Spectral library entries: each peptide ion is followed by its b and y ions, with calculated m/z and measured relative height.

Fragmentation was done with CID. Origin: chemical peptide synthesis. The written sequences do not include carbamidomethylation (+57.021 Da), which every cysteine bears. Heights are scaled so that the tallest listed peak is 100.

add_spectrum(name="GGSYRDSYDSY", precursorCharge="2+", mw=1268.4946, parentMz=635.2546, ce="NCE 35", x=np.array([182.081,202.082,261.127,269.113,362.156,365.146,384.140,443.688,453.185,501.202,521.247,534.717,544.718,547.203,578.233,606.744,636.274,723.306,749.262,886.369,905.364,1001.396,1068.427,1088.428,1155.459]), RelativeIntensity=np.array([7.5,0.8,0.1,41.3,0.1,1.2,10.9,2.6,1.5,7.4,24.3,1.0,100.0,7.8,8.5,1.0,0.4,24.0,6.2,61.4,5.9,78.2,2.6,46.2,0.5]), ion=["y1","b3","b5(2+)","y2","b7(2+)","b4","y3","b8(2+)","y7(2+)","b9(2+)","b5","y8(2+)","b10(2+)","y4","y9(2+)","y10(2+)","b6","b7","y6","b8","y7","b9","y8","b10","y9"])

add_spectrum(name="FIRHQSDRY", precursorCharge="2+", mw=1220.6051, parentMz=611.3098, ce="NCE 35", x=np.array([261.160,338.182,385.209,417.261,442.722,453.209,481.234,520.773,537.776,540.241,554.320,668.300,682.378,769.410,805.359,884.437]), RelativeIntensity=np.array([4.2,84.7,0.8,22.2,12.3,2.5,3.6,69.6,6.7,7.3,9.7,8.4,6.6,0.7,44.8,100.0]), ion=["b2","y2","b6(2+)","b3","b7(2+)","y3","y7(2+)","b8(2+)","y8(2+)","y4","b4","y5","b5","b6","y6","b7"])

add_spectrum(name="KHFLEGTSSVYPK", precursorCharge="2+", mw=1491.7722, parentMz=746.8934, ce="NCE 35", x=np.array([244.166,266.161,356.692,391.208,407.216,407.229,413.230,419.719,484.240,494.248,506.297,526.314,540.782,543.783,593.329,614.316,625.314,655.356,673.841,680.361,682.846,712.378,781.409,813.425,838.430,900.457,967.473,987.489,1080.557,1086.558,1227.626,1249.621,1346.674,1364.684]), RelativeIntensity=np.array([4.0,2.1,0.1,1.1,3.8,3.8,1.5,0.2,0.2,0.3,0.4,2.1,0.1,0.5,1.1,0.7,1.7,4.8,7.0,1.8,100.0,1.1,0.8,1.6,9.2,0.5,7.4,0.6,13.2,4.9,19.0,16.6,0.1,2.4]), ion=["y2","b2","b6(2+)","y7(2+)","b7(2+)","y3","b3","y8(2+)","y9(2+)","b9(2+)","y4","b4","y10(2+)","b10(2+)","y5","y11(2+)","b11(2+)","b5","b12(2+)","y6","y12(2+)","b6","y7","b7","y8","b8","y9","b9","y10","b10","y11","b11","b12","y12"])

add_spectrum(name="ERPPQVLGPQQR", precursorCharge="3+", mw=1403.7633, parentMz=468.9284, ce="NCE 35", x=np.array([152.092,175.119,192.106,216.122,240.632,264.648,286.151,293.159,303.178,304.661,349.701,354.195,383.204,399.235,410.737,431.236,439.248,480.257,511.791,528.289,551.804,560.317,585.310,608.315,615.833,638.368,698.394,707.383,797.463,820.468,877.489]), RelativeIntensity=np.array([0.1,1.4,0.1,0.6,0.5,16.1,1.1,22.7,1.8,3.7,18.6,16.1,2.0,5.2,100.0,6.1,53.5,1.3,1.2,48.6,1.0,6.8,90.9,7.2,3.5,1.3,16.3,13.5,3.6,4.9,2.6]), ion=["y2(2+)","y1","b3(2+)","y3(2+)","b4(2+)","y4(2+)","b2","y5(2+)","y2","b5(2+)","y6(2+)","b6(2+)","b3","y7(2+)","b7(2+)","y3","b8(2+)","b4","y9(2+)","y4","b10(2+)","y10(2+)","y5","b5","b11(2+)","y11(2+)","y6","b6","y7","b7","b8"])

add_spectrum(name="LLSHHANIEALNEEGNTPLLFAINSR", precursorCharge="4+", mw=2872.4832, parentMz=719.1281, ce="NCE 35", x=np.array([226.137,227.175,245.143,258.473,262.151,296.168,314.207,330.185,339.182,354.195,376.194,387.206,400.556,410.737,438.570,443.748,451.266,481.584,489.278,508.270,515.806,543.606,543.788,560.315,566.330,588.325,600.330,615.303,623.351,647.654,651.862,657.352,659.362,685.348,707.383,721.873,772.066,780.904,786.394,795.745,808.415,814.905,820.468,833.439,837.926,854.102,871.454,871.926,883.112,886.489,894.468,900.464,922.450,933.552,970.977,994.508,1015.532,1027.519,1030.604,1051.050,1084.061,1086.569,1131.652,1157.595,1193.114,1199.653,1245.695,1249.656,1302.716,1313.696,1380.707,1442.739,1571.781,1843.893]), RelativeIntensity=np.array([1.7,1.4,1.1,0.4,5.1,0.4,0.8,0.7,0.2,10.9,21.6,2.6,0.8,6.5,0.7,9.4,1.2,2.5,61.9,16.2,54.6,20.7,20.7,59.4,9.6,2.6,35.7,98.1,3.3,6.8,19.6,21.0,2.5,8.2,100.0,0.5,39.9,6.3,25.0,49.9,1.2,10.3,23.9,26.6,4.9,4.2,3.2,31.6,0.9,9.7,4.2,3.8,79.6,7.6,1.3,1.5,3.3,56.6,38.8,0.4,38.5,6.3,0.9,6.7,15.0,2.4,0.2,0.5,0.2,0.4,0.2,0.1,0.4,0.2]), ion=["b4(2+)","b2","y4(2+)","b7(3+)","y2","b8(3+)","b3","b6(2+)","b9(3+)","y6(2+)","y3","b7(2+)","b11(3+)","y7(2+)","b12(3+)","b8(2+)","b4","b13(3+)","y4","b9(2+)","y9(2+)","b15(3+)","b10(2+)","y5","y10(2+)","b5","b11(2+)","b17(3+)","y11(2+)","b18(3+)","y12(2+)","b12(2+)","b6","b19(3+)","y6","b13(2+)","b21(3+)","y14(2+)","b14(2+)","b22(3+)","y22(3+)","b15(2+)","y7","b23(3+)","y15(2+)","y23(3+)","b24(3+)","b16(2+)","y24(3+)","b8","y16(2+)","b25(3+)","b17(2+)","y8","b18(2+)","y18(2+)","b9","b19(2+)","y9","y19(2+)","b20(2+)","b10","y10","b21(2+)","b22(2+)","b11","y11","b23(2+)","y12","b12","y25(2+)","b13","b14","b17"])

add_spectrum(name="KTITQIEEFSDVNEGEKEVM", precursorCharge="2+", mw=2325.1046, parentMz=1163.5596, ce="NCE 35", x=np.array([343.234,444.282,506.264,572.340,575.258,589.309,635.307,646.822,685.424,692.308,692.328,696.356,753.378,814.467,821.351,821.371,846.410,910.931,935.414,943.509,974.979,992.446,1034.482,1039.500,1089.034,1090.578,1099.512,1149.509,1177.610,1236.541,1292.637,1383.610,1391.705,1505.748,1512.652,1634.791,1641.695,1691.812,1754.779,1820.855,1882.838,1948.950,1983.885]), RelativeIntensity=np.array([0.1,2.7,2.9,2.5,0.1,1.4,1.0,0.9,6.4,5.6,5.6,2.0,2.1,8.2,3.8,3.8,1.0,2.0,9.5,11.2,2.7,1.4,13.8,20.7,31.8,16.9,100.0,3.4,4.2,8.1,13.4,9.8,13.2,8.3,8.9,7.7,8.4,1.9,4.8,5.7,1.0,0.3,2.3]), ion=["b3","b4","y4","b5","y10(2+)","b10(2+)","y5","b11(2+)","b6","y12(2+)","y6","b12(2+)","b13(2+)","b7","y14(2+)","y7","b15(2+)","b16(2+)","y8","b8","b17(2+)","y17(2+)","y9","b18(2+)","b19(2+)","b9","y19(2+)","y10","b10","y11","b11","y12","b12","b13","y13","b14","y14","b15","y15","b16","y16","b17","y17"])